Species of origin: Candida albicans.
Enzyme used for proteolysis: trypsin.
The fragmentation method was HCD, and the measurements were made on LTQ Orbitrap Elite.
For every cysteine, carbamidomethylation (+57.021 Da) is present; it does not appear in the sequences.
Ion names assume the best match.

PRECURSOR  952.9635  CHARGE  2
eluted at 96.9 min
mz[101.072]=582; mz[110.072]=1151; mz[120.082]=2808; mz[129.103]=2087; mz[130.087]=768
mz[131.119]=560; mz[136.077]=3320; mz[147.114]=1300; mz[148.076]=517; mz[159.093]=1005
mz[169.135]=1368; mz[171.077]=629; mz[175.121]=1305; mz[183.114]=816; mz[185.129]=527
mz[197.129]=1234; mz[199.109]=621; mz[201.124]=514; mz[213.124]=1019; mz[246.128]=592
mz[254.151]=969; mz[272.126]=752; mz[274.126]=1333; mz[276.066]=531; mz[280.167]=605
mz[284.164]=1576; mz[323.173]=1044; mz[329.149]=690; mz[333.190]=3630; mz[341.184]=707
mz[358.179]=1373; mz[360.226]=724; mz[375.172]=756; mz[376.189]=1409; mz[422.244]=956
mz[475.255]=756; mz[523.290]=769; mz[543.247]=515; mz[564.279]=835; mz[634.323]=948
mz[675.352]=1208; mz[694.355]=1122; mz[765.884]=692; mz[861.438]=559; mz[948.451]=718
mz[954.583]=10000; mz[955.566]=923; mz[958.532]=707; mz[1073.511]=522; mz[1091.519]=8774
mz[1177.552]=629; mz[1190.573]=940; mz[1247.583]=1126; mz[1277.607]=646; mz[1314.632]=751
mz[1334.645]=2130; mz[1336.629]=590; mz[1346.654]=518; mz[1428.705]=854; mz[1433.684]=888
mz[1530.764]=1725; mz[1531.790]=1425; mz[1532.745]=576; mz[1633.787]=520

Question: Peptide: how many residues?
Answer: Peptide length = 18 residues.

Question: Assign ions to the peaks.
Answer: 1091.519 = y10, 333.190 = y3, 120.082 = Imm-F, 1334.645 = y13, 1530.764 = y15, 284.164 = SVP internal, 274.126 = b2, 175.121 = y1, 694.355 = y6, 254.151 = PVG internal, 1190.573 = y11, 375.172 = b3, 272.126 = VDG internal, 341.184 = PVGS internal, 765.884 = y15 2+, 1277.607 = y12, 246.128 = a2, 101.072 = Imm-Q, 1073.511 = y10-H2O

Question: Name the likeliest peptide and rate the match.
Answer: ICTPVGSVPGQDFVDGTR (0.99)

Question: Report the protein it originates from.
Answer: ABC transporter CDR4 (CDR4, O74676), residues 733 to 750 (other genes whose proteins hold it: 1).

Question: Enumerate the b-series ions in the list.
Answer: b2 and b3.